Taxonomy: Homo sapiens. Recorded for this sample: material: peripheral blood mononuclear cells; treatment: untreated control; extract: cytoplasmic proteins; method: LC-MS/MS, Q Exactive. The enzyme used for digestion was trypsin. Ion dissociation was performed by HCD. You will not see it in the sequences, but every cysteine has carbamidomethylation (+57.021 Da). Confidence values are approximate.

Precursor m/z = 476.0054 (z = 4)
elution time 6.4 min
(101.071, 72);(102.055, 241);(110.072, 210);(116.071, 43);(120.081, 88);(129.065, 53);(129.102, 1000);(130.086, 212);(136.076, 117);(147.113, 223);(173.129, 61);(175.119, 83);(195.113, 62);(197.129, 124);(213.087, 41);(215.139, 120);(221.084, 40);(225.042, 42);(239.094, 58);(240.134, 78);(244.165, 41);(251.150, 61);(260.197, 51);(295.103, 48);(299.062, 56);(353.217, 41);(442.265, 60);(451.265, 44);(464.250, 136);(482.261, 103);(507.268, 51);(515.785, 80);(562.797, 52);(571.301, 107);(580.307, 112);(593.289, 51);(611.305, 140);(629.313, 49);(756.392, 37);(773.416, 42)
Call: ELKEEIEEKNRENLK, probability 99%
PTMs: none | Error: +1.2 ppm | Backbone bonds with an ion: 6 of 14 | Source protein: Rho-associated protein kinase 1 (ROCK1, Q13464) | Protein positions: 862-876 | Species: Homo sapiens | Stretches of unproven order: E1-E5, K9-N13
Peak assignments: 129.102: y1-H2O; 102.055: a1; 147.113: y1; 130.086: y1-NH3; 611.305: b5-H2O; 215.139: a2; 580.307: y9²⁺; 571.301: y9-H2O²⁺; 482.261: b4-H2O; 515.785: y8²⁺; 260.197: y2; 507.268: y8-NH3²⁺; 629.313: b5; 451.265: y7²⁺; 353.217: b3-H2O; 756.392: y6-NH3